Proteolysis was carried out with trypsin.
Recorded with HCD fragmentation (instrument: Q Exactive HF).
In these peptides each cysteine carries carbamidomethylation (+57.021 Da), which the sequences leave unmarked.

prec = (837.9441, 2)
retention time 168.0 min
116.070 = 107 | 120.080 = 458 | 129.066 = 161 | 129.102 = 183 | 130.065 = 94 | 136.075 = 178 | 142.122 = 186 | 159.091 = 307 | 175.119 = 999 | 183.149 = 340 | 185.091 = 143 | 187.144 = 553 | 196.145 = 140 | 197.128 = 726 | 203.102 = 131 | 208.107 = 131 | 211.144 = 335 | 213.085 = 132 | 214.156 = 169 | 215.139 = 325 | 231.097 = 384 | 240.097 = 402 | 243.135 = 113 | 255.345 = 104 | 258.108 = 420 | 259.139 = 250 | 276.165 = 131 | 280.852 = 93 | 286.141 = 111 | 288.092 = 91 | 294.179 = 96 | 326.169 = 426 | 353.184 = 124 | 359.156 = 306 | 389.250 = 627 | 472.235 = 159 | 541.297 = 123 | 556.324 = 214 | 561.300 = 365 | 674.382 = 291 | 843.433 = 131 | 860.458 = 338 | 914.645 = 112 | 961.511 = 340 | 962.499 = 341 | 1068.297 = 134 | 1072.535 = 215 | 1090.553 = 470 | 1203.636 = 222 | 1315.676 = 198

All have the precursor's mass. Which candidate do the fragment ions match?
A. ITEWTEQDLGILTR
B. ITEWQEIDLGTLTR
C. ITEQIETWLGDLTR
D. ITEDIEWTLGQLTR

C, namely ITEQIETWLGDLTR.

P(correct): 0.99
Assignments:
- y_1+, 175.119
- y_2+, 276.165
- y_3+, 389.250
- y_5+, 561.300
- y_6+, 674.382
- y_7+, 860.458
- y_8+, 961.511
- y_9+, 1090.553
- y_10+, 1203.636
- b_2+, 215.139
- b_4+, 472.235
- y_2-NH3+, 259.139
- y_7-NH3+, 843.433
- y_9-H2O+, 1072.535
- b_2-H2O+, 197.128
- b_3-H2O+, 326.169
- a_2+, 187.144
- TE-CO internal, 203.102
- TE-H2O internal, 213.085
- TE internal, 231.097
- EQ-H2O internal, 240.097
- IE internal, 243.135
- EQ internal, 258.108
- LGD internal, 286.141
- TEQ internal, 359.156
- Imm-W, 159.091